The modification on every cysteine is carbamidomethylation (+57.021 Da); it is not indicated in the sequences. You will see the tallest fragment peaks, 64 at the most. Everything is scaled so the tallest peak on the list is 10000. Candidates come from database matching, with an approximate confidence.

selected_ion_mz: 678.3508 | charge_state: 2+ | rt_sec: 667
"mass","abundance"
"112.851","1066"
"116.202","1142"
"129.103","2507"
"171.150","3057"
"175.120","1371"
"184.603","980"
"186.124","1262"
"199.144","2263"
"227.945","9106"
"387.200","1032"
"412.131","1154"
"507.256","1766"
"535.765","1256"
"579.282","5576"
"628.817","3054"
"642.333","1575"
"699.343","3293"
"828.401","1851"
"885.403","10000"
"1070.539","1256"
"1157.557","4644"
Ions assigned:
a2: 171.150
y1: 175.120
int GK: 186.124
b2: 199.144
y3: 387.200
y10^2+: 507.256
y11^2+: 535.765
y12^2+: 579.282
y13^2+: 628.817
y7: 699.343
y9: 885.403
y12: 1157.557
Assignment: VVSGKGEGPASPDR
Match confidence: 0.99
Error: +2.2 ppm
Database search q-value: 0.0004
Precursor neutral mass: 1354.687 Da

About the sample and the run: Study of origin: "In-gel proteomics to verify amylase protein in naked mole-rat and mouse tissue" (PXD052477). Species in the dataset: Mus musculus and Heterocephalus glaber. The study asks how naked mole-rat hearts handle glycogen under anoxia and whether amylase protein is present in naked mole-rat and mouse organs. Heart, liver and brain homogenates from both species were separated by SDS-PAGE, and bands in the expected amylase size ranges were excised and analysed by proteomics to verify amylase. Experimental condition: extract: in-gel tryptic digest. Proteolytic enzyme: trypsin. The instrument was Orbitrap Exploris 480, and the fragmentation method was HCD.